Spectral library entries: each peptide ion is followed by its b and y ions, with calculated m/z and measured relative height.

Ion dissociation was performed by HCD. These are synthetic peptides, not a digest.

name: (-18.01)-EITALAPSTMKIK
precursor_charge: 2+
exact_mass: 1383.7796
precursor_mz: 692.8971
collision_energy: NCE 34
mz: [397.208, 804.465, 326.171, 875.502, 510.292, 402.736, 988.586, 388.292, 147.113, 438.255, 581.329, 707.412, 260.197, 519.332, 620.380, 1059.623, 225.123, 494.797, 580.839]
y: [1000, 760, 530, 430, 230, 150, 130, 90, 50, 50, 50, 50, 40, 40, 40, 40, 30, 10, 10]
ion: ["b4", "y7", "b3", "y8", "b5", "y7++", "y9", "y3", "y1", "y8++", "b6", "y6", "y2", "y4", "y5", "y10", "b2", "y9++", "y11++"]

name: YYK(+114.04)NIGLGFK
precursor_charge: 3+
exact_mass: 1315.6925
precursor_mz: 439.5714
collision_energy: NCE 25
mz: [521.308, 351.203, 464.287, 683.315, 147.113, 853.420, 634.392, 294.181, 261.158, 327.134, 495.790, 569.272, 232.647, 577.322, 796.399, 317.700, 748.435, 342.161, 427.214]
y: [1000, 390, 310, 290, 100, 90, 80, 60, 50, 50, 50, 50, 40, 40, 40, 30, 30, 20, 10]
ion: ["y5", "y3", "y4", "b4", "y1", "b6", "y6", "y2", "y5++", "b2", "y8++", "b3", "y4++", "y9++", "b5", "y6++", "y7", "b4++", "b6++"]

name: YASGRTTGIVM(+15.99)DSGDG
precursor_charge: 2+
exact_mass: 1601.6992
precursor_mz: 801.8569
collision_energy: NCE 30
mz: [1006.532, 907.463, 597.182, 1153.567, 235.108, 696.250, 450.147, 737.358, 191.066, 335.120, 794.379, 1268.594, 248.088, 634.801, 1368.606, 535.262, 577.287, 636.310, 503.769, 454.235, 322.140, 678.317, 1281.574, 684.807, 764.341, 1355.626, 1439.643, 706.827, 866.356, 1412.647, 809.335, 967.404, 1224.552]
y: [1000, 990, 340, 330, 300, 200, 190, 190, 180, 170, 160, 140, 120, 110, 110, 100, 80, 80, 70, 60, 50, 40, 40, 30, 30, 30, 30, 20, 20, 20, 10, 10, 10]
ion: ["b10", "b9", "y6", "b11", "b2", "y7", "y5", "b7", "y2", "y4", "b8", "b12", "y3", "b12++", "y14", "b5", "b11++", "b6", "b10++", "b9++", "b3", "b13++", "y13", "y14++", "b15++", "b13", "y15", "b14++", "y9", "b14", "y8", "y10", "y12"]

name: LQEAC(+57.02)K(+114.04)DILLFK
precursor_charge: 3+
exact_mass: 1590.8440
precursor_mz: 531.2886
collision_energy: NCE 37
mz: [294.181, 147.113, 407.265, 520.349, 242.150, 748.460, 633.433, 371.193, 575.818, 442.230, 990.598, 611.337, 959.425, 1150.629, 602.260, 1072.509, 1221.666, 480.216, 495.803]
y: [1000, 500, 440, 370, 350, 280, 180, 110, 70, 60, 60, 40, 30, 30, 20, 20, 20, 10, 10]
ion: ["y2", "y1", "y3", "y4", "b2", "y6", "y5", "b3", "y8++", "b4", "y7", "y9++", "b7", "y8", "b5", "b8", "y9", "b7++", "y7++"]

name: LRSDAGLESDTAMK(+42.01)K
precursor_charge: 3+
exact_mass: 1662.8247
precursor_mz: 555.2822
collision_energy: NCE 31
mz: [600.310, 713.394, 822.403, 519.296, 620.344, 842.437, 448.259, 317.218, 735.371, 951.445, 543.289, 472.251, 147.113, 357.201, 1044.496, 421.722, 929.469, 300.659, 573.275, 270.192, 310.675]
y: [1000, 760, 440, 330, 330, 330, 290, 280, 170, 150, 100, 90, 70, 60, 60, 50, 30, 20, 20, 10, 10]
ion: ["b6", "b7", "y7", "y4", "y5", "b8", "y3", "y2", "y6", "y8", "b5", "b4", "y1", "b7++", "b10", "b8++", "b9", "b6++", "b11++", "b2", "y5++"]

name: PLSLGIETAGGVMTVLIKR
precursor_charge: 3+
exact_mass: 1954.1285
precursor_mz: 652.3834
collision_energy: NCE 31
mz: [873.003, 860.539, 772.945, 729.498, 211.144, 1073.650, 529.382, 298.176, 687.892, 430.773, 628.450, 829.487, 175.119, 929.545, 996.536, 537.329, 581.366, 416.298, 623.371, 1144.687, 365.253, 710.408, 1245.735, 468.282, 303.214, 1016.628, 744.434, 314.729, 411.260, 811.456, 1095.604, 1374.777, 508.818, 959.607, 572.847, 265.195, 480.307]
y: [1000, 840, 730, 700, 490, 480, 440, 420, 420, 340, 310, 300, 290, 220, 220, 210, 210, 200, 200, 200, 190, 180, 160, 140, 130, 130, 120, 110, 110, 110, 110, 110, 100, 80, 70, 30, 30]
ion: ["y17++", "y7", "y15++", "y6", "b2", "y10", "y4", "b3", "y13++", "y7++", "y5", "y16++", "y1", "y18++", "b11", "y10++", "b6", "y3", "y12++", "y11", "y6++", "b7", "y12", "b5", "y2", "y9", "y14++", "y5++", "b4", "b8", "b12", "y13", "y9++", "y8", "y11++", "y4++", "y8++"]

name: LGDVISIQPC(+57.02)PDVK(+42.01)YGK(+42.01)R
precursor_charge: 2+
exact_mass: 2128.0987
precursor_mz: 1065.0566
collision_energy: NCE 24
mz: [1303.646, 1431.705, 1631.821, 826.467, 385.208, 498.292, 1046.563, 698.408, 585.324, 872.956, 1544.789, 402.246, 565.309, 735.415, 286.140, 716.356, 816.414, 834.483]
y: [1000, 310, 170, 160, 130, 100, 100, 80, 70, 60, 60, 30, 30, 30, 20, 20, 20, 20]
ion: ["y10", "y11", "y13", "b8", "b4", "b5", "y8", "b7", "b6", "y14++", "y12", "y3", "y4", "y5", "b3", "y11++", "y13++", "y6"]

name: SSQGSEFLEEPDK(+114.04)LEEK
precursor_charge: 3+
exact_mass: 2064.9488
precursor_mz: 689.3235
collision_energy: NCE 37
mz: [972.500, 760.420, 486.753, 518.282, 875.447, 175.071, 1230.585, 276.155, 1101.542, 147.113, 405.198, 1343.669, 360.151, 723.294, 1490.737, 303.130, 447.183]
y: [1000, 330, 270, 260, 210, 200, 200, 190, 180, 150, 100, 90, 40, 40, 40, 20, 10]
ion: ["y7", "y5", "y7++", "y4", "y6", "b2", "y9", "y2", "y8", "y1", "y3", "y10", "b4", "b7", "y11", "b3", "b5"]